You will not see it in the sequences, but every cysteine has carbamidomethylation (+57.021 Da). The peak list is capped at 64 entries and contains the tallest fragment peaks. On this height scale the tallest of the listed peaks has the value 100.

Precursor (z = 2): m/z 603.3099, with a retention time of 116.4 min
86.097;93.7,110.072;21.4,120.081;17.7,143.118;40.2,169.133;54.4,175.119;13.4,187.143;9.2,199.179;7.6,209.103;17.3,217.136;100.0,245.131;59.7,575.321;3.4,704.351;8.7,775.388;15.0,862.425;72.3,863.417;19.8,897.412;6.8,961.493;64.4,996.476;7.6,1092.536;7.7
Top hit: IMVSAEELASR [0.45] or LMVSAEELASR [0.45]
I/L variants: identical fragment masses.
Precursor neutral mass: 1204.605 Da
Explained peaks, assuming the first:
* 217.136 = a2
* 86.097 = immonium L/I
* 862.425 = y8
* 961.493 = y9
* 245.131 = b2
* 775.388 = y7
* 175.119 = y1
* 704.351 = y6
* 1092.536 = y10
* 575.321 = y5

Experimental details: Source species: Pseudomonas putida KT2440. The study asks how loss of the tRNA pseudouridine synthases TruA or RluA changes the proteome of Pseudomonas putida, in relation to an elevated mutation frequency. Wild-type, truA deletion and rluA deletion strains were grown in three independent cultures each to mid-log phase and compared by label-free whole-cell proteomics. Recorded for this sample: strain: PaW85 (KT2440 isogenic); material: whole cells; genotype: wild type; medium: M9 glucose + casamino acids; time: mid-log phase. The enzyme used for digestion was trypsin. Instrument used: LTQ Orbitrap XL.